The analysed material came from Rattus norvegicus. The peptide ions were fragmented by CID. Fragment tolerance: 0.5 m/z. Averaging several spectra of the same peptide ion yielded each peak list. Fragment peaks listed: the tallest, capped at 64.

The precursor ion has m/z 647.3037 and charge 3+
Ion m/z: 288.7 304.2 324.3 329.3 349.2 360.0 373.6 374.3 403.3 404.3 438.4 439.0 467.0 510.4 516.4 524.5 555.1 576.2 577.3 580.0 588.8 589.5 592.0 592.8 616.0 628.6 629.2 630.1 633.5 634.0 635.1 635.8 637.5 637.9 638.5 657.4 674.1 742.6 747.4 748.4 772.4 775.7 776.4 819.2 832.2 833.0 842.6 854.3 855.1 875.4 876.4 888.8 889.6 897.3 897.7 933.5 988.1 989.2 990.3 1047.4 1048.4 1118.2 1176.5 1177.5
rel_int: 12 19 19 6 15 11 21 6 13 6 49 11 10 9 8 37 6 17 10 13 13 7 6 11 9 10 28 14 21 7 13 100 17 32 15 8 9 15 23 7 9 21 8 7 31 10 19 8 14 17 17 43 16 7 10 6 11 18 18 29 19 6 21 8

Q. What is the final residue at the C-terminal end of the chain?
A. Lysine, i.e. K.

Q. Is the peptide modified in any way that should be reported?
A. No.

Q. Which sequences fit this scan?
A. QQAEHAVEGDCDFHILK - near certain, 99%

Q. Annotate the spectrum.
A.
* 329.3 = y5^2
* 438.4 = y7^2 or b8-H2O^2
* 510.4 = y4
* 524.5 = y9^2
* 588.8 = y10^2
* 637.9 = y11^2
* 657.4 = y5
* 674.1 = y12^2
* 742.6 = y13^2
* 747.4 = b7-NH3
* 748.4 = b7-NH3 M+1
* 772.4 = y6
* 832.2 = b15-H2O^2 or b15-NH3^2
* 842.6 = y15^2
* 875.4 = y7
* 888.8 = b16-H2O^2 or b16-NH3^2
* 897.7 = b16^2 or y16-H2O^2
* 933.5 = b9-NH3
* 990.3 = y8
* 1047.4 = y9
* 1048.4 = y9 M+1
* 1176.5 = y10
* 1177.5 = y10 M+1

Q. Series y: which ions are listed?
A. y4, y5, y6, y7, y8, y9, y10, y11, y12, y13 and y15.

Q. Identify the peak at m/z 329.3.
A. m/z 329.3 = y5^2; the last 5 residues (FHILK), charge 2+.